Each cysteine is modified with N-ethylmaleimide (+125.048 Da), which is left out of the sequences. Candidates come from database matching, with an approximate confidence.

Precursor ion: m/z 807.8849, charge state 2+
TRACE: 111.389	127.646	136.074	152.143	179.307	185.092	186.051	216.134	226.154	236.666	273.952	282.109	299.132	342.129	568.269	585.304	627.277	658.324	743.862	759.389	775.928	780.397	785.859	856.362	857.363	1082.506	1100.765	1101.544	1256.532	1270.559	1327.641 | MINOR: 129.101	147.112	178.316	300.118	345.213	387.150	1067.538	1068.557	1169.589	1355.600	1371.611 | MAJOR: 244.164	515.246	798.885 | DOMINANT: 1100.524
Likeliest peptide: PSDSKPEDWVETPK (99%)
Modifications: none | Formula: C71H107N17O26 | Precursor mass error: -1.3 ppm | Bond coverage: 8 of 13 | Observed mass: 1613.755 Da | Peptide ends: one end was not made by the enzyme | Stretches of unproven order: P1-S2, P6-D8, W9-E11
Identified fragments:
y9 1100.52
p-H2O(2+) 798.89
b5 515.25
y2 244.16
b4 387.15
y1-H2O 129.10
b3 300.12
b12 1371.61
y1 147.11
y3 345.21
y11(2+) 658.32
b11 1270.56
y6 759.39
b8 iso1 857.36
b8 856.36
b2 185.09
b3-H2O 282.11
y2-H2O 226.15
PED internal 342.13
SK internal 216.13
b11-NH3(2+) 627.28
y9-H2O 1082.51

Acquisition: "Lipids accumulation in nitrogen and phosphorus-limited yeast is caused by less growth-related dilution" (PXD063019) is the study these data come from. Species in the dataset: Yarrowia lipolytica and Rhodotorula toruloides. Experimental condition: strain: IFO0880; material: cells; method: label-free data-dependent acquisition, Orbitrap Fusion Lumos. For digestion, trypsin was used. The spectra were recorded with HCD fragmentation.